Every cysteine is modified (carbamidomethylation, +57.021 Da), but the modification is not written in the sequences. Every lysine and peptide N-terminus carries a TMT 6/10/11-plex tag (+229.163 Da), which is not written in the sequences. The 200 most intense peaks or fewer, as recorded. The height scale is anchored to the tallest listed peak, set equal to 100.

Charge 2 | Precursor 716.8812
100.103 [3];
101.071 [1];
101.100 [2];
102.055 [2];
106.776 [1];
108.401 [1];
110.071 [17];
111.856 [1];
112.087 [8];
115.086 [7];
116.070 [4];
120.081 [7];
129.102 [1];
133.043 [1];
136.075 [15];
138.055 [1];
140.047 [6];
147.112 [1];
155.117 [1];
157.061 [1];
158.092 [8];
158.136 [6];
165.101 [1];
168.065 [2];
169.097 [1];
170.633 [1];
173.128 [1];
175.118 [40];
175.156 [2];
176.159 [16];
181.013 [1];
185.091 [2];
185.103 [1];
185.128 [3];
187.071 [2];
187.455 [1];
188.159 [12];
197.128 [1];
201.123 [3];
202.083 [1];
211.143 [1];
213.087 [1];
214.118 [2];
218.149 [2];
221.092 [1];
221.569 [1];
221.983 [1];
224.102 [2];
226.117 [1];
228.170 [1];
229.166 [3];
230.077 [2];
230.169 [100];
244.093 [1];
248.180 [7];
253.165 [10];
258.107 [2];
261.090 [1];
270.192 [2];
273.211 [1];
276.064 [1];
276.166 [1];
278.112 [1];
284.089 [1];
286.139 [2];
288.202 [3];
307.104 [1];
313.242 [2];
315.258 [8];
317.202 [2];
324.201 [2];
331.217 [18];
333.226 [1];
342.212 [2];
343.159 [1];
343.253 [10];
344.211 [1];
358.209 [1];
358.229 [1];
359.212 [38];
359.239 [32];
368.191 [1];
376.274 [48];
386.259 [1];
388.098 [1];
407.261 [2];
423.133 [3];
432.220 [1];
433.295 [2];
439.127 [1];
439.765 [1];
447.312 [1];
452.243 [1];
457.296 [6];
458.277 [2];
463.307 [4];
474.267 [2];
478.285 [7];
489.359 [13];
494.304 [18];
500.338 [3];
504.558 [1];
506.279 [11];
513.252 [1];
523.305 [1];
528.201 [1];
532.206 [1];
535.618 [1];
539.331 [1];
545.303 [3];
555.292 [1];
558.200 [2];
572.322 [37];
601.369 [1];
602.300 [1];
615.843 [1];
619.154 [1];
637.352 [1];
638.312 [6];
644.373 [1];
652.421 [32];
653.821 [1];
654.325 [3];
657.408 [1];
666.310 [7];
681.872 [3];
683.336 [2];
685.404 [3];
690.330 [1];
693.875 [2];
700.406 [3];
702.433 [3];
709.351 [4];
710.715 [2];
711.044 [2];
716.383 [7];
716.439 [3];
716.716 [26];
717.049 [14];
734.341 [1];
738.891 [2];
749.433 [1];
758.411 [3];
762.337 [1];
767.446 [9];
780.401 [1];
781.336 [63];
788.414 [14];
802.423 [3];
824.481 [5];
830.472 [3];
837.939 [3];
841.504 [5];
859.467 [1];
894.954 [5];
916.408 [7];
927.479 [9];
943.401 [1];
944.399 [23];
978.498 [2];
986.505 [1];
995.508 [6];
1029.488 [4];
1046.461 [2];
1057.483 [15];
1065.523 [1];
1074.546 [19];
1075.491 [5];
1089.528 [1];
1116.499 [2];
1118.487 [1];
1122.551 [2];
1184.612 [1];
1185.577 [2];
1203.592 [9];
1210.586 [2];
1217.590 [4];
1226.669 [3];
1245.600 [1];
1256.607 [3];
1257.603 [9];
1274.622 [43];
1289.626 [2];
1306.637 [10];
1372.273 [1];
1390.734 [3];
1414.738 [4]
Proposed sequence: EFCDYLK (prob. 99%)
PTMs: only the fixed ones; Elemental formula: C60[13C]8H103N11[15N]2O18S; Calculated mass: 1431.7474 Da; Intensity explained: 42%; Bonds covered: 6 of 6; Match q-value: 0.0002; Taxon: Nematostella vectensis
Fragment ions: 376.274: y1 | 489.359: y2 | 652.421: y3 | 767.446: y4 | 927.479: y5 | 1074.546: y6 | 359.212: b1 | 506.279: b2 | 666.310: b3 | 781.336: b4 | 944.399: b5 | 1057.483: b6 | 749.433: y4-H2O | 331.217: a1 | 478.285: a2 | 638.312: a3 | 916.408: a5 | 1029.488: a6 | 423.133: internal FCD | 439.127: internal CDY | 102.055: imm(E) | 120.081: imm(F) | 133.043: imm(C(cam)) | 136.075: imm(Y) | 230.169: tag ion

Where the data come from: Origin (species): Nematostella vectensis. Recorded for this sample: material: decellularized mesoglea (extracellular matrix). The peptides come from proteins digested with trypsin. Data were collected on Q Exactive.